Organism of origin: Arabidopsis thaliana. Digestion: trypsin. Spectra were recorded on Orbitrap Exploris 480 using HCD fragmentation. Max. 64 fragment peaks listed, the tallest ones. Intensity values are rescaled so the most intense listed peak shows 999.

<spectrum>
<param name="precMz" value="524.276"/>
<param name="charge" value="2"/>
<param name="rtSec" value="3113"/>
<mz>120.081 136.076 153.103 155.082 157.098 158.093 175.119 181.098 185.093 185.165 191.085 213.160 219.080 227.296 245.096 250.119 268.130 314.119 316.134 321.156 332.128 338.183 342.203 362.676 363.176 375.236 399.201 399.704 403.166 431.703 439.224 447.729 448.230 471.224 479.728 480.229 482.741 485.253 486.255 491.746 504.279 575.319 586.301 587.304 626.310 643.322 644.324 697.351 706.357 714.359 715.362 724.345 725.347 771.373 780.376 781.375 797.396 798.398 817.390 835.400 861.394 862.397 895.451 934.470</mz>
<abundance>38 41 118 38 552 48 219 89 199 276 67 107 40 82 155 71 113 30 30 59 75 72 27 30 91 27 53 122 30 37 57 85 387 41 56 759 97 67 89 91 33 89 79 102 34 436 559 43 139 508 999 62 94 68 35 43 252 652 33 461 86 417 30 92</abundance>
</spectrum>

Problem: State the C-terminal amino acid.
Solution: Arginine [R].

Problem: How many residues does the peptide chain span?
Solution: The peptide has 9 residues.

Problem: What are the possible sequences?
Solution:
* IVEMAEVTR (90%)

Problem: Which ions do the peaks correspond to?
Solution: 835.400 is y7, 185.165 is a2, 175.119 is y1, 706.357 is y6, 213.160 is b2, 934.470 is y8, 575.319 is y5, 158.093 is y1-NH3, 817.390 is y7-H2O, 504.279 is y4, 342.203 is b3, 375.236 is y3

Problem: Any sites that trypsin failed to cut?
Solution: No missed sites.